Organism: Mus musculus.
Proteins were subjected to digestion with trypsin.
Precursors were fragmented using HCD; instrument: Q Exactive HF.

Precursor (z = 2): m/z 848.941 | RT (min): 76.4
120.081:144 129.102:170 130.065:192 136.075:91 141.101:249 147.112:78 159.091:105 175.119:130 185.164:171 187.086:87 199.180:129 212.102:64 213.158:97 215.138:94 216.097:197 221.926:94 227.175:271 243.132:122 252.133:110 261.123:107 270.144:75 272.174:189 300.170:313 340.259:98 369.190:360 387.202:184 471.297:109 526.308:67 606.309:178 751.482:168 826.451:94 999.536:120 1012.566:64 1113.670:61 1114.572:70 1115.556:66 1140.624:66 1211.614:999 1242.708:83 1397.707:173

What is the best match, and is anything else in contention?
LWSVPDC(+57.02)SLLHTLR
Confidence in the match: very strong, 99%

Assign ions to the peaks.
159.091 [imm W], 175.119 [y(1)], 199.180 [int(LL-28)], 215.138 [int(TL)], 227.175 [int(LL)], 272.174 [a(2)], 300.170 [b(2)], 369.190 [b(3)-18], 387.202 [b(3)], 526.308 [y(4)], 606.309 [y(10)^2], 999.536 [y(8)], 1114.572 [y(9)], 1211.614 [y(10)], 1397.707 [y(12)]

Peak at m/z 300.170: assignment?
Peak m/z 300.170 -> b(2): the first 2 residues (LW), charge 1+.